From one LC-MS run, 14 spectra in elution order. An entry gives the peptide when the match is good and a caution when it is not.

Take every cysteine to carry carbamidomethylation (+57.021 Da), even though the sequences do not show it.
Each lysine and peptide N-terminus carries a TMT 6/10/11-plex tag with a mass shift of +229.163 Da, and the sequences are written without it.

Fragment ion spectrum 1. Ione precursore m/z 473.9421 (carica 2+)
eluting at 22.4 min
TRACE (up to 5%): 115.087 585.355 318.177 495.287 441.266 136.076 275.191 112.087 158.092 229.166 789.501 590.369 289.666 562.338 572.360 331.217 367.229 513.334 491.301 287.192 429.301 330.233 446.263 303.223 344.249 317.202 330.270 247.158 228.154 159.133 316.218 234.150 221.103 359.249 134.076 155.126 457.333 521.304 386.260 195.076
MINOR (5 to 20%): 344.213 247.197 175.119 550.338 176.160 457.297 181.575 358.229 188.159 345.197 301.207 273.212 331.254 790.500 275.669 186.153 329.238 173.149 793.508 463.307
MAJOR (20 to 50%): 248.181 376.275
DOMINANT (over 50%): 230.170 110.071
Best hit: not identified

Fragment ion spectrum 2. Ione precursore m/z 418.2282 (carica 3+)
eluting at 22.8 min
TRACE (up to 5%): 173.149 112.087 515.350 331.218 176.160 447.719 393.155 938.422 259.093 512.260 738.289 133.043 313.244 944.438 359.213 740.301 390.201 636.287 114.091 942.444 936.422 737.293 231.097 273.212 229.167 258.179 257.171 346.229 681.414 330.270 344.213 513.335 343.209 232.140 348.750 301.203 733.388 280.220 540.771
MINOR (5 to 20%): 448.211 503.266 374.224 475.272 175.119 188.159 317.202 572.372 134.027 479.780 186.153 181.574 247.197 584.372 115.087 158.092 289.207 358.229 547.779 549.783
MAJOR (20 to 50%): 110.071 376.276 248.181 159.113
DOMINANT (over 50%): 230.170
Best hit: unknown

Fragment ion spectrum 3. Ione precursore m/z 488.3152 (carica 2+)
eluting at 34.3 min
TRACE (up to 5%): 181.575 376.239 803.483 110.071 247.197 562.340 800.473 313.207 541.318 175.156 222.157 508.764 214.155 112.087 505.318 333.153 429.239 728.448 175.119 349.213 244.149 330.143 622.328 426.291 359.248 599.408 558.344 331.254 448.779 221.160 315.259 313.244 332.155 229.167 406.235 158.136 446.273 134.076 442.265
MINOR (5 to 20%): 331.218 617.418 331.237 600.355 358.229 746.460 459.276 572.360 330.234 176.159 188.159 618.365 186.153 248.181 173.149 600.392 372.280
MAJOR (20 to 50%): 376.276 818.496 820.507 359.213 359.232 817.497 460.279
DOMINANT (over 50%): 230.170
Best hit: none found

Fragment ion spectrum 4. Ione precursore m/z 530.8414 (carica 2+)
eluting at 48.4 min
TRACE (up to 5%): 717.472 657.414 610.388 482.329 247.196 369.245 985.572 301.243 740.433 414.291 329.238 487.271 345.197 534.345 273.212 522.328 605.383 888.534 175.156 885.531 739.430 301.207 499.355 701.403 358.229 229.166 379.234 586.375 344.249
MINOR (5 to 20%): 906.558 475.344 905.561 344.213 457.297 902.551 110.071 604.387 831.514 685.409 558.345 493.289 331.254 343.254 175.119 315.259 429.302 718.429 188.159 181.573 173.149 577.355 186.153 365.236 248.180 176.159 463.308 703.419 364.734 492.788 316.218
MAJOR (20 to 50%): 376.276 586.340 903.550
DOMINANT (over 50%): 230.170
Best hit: unknown

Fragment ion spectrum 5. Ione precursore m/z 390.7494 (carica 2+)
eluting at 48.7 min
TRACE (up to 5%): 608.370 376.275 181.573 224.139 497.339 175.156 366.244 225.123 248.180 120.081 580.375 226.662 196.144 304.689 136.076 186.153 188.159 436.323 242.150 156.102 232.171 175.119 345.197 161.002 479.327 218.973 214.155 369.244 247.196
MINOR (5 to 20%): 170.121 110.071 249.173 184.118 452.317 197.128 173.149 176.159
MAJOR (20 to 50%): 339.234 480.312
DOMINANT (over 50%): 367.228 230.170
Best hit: not identified

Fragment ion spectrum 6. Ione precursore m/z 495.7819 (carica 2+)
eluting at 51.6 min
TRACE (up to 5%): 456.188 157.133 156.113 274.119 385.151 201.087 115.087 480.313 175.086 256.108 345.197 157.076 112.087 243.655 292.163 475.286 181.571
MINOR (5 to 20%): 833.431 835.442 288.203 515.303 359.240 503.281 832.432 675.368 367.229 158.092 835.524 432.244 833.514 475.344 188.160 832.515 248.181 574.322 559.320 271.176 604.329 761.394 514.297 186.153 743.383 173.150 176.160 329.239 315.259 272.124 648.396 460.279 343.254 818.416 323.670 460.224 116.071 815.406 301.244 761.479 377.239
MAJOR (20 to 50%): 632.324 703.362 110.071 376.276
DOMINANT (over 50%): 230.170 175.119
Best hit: MAAEALR (likely, 65%)
Peak labels:
ion	m/z
y1	175.119
y2	288.203
y3	359.240
y5	559.320
b2	432.244
b3	503.281
b4	632.324
b5	703.362
y1-NH3	158.092
y2-NH3	271.176
a3	475.286
a4	604.329
a5	675.368
int. AAE	272.124
immonium R-NH3	112.087
cleaved tag	230.170

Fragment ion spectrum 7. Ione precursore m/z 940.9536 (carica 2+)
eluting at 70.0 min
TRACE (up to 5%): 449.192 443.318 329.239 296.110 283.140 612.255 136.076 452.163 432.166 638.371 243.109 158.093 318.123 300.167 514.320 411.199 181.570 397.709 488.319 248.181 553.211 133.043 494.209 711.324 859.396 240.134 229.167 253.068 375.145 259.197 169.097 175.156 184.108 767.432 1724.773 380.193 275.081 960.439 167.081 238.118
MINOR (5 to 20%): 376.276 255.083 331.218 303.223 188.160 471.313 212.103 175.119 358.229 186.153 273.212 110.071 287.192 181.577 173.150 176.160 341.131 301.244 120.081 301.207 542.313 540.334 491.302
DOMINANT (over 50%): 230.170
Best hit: no peptide assigned

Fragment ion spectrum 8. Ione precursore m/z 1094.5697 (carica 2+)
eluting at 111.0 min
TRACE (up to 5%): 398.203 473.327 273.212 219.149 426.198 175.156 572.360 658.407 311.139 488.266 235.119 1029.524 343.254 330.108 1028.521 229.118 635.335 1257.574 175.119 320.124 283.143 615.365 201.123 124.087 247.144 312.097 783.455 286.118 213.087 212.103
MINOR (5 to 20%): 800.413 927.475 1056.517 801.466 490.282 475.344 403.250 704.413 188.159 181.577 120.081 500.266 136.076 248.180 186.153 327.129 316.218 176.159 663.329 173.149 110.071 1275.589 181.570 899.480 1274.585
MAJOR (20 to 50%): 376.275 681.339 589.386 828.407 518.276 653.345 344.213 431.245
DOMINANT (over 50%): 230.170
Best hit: no peptide assigned

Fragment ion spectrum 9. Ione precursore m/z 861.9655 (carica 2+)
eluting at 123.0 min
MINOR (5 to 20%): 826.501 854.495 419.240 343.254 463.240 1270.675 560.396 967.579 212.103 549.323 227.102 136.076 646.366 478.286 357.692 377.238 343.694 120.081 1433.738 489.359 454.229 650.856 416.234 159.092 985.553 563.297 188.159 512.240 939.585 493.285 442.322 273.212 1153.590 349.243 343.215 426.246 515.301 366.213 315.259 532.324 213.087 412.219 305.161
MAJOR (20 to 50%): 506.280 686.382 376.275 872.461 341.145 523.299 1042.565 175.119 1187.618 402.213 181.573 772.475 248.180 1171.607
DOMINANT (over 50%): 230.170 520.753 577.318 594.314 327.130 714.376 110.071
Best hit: no peptide assigned
Some peaks fit a peptide that may have been co-isolated: FEAHPNDLYVEGLPENIPFR (3+), giving y1 175.119, y3 419.240, b2 506.280, y4 532.324, b3 577.318, y5 646.366, b4 714.376, y7 872.461, y8 985.553, y9 1042.565, b8 1153.590, y10 1171.607, y11 1270.675, y12 1433.738

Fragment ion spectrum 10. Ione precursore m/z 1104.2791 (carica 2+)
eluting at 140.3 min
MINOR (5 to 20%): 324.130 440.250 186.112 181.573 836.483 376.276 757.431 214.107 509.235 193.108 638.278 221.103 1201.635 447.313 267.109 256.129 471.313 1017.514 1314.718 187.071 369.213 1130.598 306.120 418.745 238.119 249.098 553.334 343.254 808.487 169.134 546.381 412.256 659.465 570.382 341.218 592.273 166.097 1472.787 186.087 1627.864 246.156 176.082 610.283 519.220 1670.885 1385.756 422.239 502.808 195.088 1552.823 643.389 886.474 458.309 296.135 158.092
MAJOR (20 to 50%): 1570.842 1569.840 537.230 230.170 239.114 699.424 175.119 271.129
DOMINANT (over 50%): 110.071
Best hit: not identified

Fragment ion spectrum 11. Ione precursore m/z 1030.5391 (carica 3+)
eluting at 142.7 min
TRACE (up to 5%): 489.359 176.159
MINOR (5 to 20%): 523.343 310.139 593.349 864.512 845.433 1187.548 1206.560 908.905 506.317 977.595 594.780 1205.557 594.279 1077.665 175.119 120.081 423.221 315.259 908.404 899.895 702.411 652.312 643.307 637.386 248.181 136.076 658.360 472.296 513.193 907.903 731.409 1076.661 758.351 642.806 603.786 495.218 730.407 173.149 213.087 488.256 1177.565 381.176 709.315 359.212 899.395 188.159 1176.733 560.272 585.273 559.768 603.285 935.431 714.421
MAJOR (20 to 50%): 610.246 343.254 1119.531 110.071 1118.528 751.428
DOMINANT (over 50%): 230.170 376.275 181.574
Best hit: unassigned
Some peaks fit a peptide that may have been co-isolated: IYSHDGTDSPPDANDVVVILNNFK (3+), giving y1 376.275, b2 506.317, y2 523.343, b3 593.349, y3 637.386, b4 730.407, y4 751.428, b5 845.433, y5 864.512, y6 977.595, y7 1076.661, b8 1118.528, b9 1205.557

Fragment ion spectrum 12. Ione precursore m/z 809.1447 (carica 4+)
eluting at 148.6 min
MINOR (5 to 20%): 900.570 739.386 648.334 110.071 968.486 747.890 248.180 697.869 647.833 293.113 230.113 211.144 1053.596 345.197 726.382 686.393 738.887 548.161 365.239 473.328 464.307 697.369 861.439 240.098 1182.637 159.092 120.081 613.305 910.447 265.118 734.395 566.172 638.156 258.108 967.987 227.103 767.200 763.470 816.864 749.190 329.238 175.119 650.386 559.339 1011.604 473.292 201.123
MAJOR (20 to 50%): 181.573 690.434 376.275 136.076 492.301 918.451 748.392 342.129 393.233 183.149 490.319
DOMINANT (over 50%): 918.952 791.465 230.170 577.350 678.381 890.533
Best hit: not identified

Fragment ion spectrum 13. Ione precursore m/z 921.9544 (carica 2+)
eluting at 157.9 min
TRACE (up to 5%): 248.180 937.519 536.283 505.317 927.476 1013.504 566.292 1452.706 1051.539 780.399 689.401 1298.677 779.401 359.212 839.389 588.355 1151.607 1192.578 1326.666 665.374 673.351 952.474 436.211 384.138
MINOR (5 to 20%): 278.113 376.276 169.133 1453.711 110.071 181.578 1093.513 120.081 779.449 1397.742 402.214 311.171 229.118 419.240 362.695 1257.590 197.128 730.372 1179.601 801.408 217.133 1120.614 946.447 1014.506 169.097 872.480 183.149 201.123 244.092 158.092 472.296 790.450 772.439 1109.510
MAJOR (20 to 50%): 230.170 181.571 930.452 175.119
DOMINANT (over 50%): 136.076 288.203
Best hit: no reliable match

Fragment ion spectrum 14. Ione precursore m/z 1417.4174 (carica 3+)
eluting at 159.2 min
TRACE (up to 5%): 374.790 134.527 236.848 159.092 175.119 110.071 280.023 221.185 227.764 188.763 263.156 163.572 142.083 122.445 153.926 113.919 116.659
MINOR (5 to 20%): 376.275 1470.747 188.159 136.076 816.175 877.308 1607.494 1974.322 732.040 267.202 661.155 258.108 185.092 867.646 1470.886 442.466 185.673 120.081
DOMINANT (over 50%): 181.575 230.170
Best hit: no reliable match

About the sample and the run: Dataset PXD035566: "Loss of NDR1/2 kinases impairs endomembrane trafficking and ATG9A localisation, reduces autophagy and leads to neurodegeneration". Sample organism: Mus musculus. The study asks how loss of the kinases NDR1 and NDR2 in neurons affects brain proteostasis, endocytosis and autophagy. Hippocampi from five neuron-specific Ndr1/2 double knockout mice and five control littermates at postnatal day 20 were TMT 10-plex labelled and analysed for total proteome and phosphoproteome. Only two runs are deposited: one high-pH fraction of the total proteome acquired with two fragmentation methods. Sample conditions: strain: C57BL/6J background; material: hippocampus; time: postnatal day 20; extract: total proteome (phospho-enrichment flow-through), high-pH reversed-phase fraction; tmt mix: 5 control and 5 Ndr1/2 double knockout hippocampi; fraction: high-pH fraction 4. Digestion of the proteins employed trypsin. Run on Orbitrap Eclipse, fragmented with HCD.